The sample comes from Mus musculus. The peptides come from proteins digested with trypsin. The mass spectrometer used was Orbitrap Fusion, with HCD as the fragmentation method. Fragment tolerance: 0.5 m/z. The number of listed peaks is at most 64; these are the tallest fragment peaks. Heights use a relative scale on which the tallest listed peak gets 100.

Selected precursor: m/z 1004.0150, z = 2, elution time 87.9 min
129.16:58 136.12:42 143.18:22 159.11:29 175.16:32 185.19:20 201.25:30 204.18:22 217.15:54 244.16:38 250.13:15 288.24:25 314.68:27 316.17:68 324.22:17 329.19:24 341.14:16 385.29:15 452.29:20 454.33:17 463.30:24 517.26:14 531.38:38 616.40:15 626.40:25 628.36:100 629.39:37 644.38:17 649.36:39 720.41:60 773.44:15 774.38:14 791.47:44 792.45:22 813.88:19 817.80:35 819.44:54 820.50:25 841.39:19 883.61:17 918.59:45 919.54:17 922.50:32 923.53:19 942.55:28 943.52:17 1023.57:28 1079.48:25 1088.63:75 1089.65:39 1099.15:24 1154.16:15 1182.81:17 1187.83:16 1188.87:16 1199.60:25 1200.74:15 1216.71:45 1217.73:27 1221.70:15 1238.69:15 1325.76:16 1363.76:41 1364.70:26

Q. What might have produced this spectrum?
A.
1. SEVLGSAFQGLVVAGECGVGK - 0.99

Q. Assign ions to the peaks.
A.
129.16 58 y1-H2O
136.12 42 unknown
143.18 22 unknown
159.11 29 unknown
175.16 32 unknown
185.19 20 unknown
201.25 30 unknown
204.18 22 y2
217.15 54 b2
244.16 38 unknown
250.13 15 unknown
288.24 25 a3
314.68 27 unknown
316.17 68 b3
324.22 17 unknown
329.19 24 unknown
341.14 16 unknown
385.29 15 unknown
452.29 20 unknown
454.33 17 unknown
463.30 24 y5
517.26 14 unknown
531.38 38 unknown
616.40 15 a7
626.40 25 b7-H2O
628.36 100 unknown
629.39 37 unknown
644.38 17 b7
649.36 39 y7
720.41 60 y8
773.44 15 b8-H2O
774.38 14 unknown
791.47 44 b8
792.45 22 b8 M+1
813.88 19 unknown
817.80 35 unknown
819.44 54 y9
820.50 25 y9 M+1
841.39 19 unknown
883.61 17 unknown
918.59 45 y10
919.54 17 b9
922.50 32 unknown
923.53 19 unknown
942.55 28 unknown
943.52 17 unknown
1023.57 28 unknown
1079.48 25 unknown
1088.63 75 y12
1089.65 39 unknown
1099.15 24 unknown
1154.16 15 unknown
1182.81 17 unknown
1187.83 16 unknown
1188.87 16 unknown
1199.60 25 unknown
1200.74 15 unknown
1216.71 45 y13
1217.73 27 y13 M+1
1221.70 15 unknown
1238.69 15 unknown
1325.76 16 unknown
1363.76 41 y14
1364.70 26 y14 M+1

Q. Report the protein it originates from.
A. LINE-1 type transposase domain-containing protein 1 (L1td1, G3UYN0), residues 436 to 456.

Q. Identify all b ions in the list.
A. b2, b3, b7, b8 and b9.

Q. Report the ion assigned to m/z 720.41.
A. m/z 720.41 is due to y8, that is, the last 8 residues (AGECGVGK), charge 1+.

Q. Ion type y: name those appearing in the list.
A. y2, y5, y7, y8, y9, y10, y12, y13 and y14.